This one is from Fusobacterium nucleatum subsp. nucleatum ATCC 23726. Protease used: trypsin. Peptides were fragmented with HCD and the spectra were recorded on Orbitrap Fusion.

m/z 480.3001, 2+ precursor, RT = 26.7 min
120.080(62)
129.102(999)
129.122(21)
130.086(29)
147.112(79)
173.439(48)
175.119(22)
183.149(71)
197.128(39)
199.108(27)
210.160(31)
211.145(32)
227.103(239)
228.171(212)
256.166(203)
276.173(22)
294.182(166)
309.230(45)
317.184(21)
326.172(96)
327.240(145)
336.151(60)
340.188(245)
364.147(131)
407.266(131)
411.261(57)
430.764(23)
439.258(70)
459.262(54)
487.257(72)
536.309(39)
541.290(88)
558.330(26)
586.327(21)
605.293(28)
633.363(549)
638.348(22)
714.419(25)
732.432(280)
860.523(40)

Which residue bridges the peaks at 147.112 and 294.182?
The gap amounts to 147.070; the matching residue is phenylalanine (F) at residue mass 147.068.

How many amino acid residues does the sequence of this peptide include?
It contains 8 residues.

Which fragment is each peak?
147.11: y1 +K, 294.18: y2 +F, 407.27: y3 +I, 536.31: y4 +E, 633.36: y5 +P, 317.18: y5++, 732.43: y6 +V, 860.52: y7 +K, 430.76: y7++, 228.17: b2 +VK, 327.24: b3 +V, 129.10: y1-H2O, 130.09: y1-NH3, 276.17: y2-H2O, 714.42: y6-H2O, 210.16: b2-H2O, 211.15: b2-NH3, 309.23: b3-H2O, 197.13: VP internal, 199.11: PE-CO internal, 227.10: PE internal, 326.17: VPE internal, 340.19: PEI internal, 439.26: VPEI internal, 487.26: PEIF internal, 120.08: imm. F

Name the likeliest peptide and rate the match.
VKVPEIFK
Probability correct: 99%
Other candidates: none in contention

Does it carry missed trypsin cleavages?
1; cleavage was missed after K2.

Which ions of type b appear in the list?
b2 and b3.

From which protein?
Phosphoribosylformylglycinamidine cyclo-ligase (purM, D5RA28), residues 270 to 277.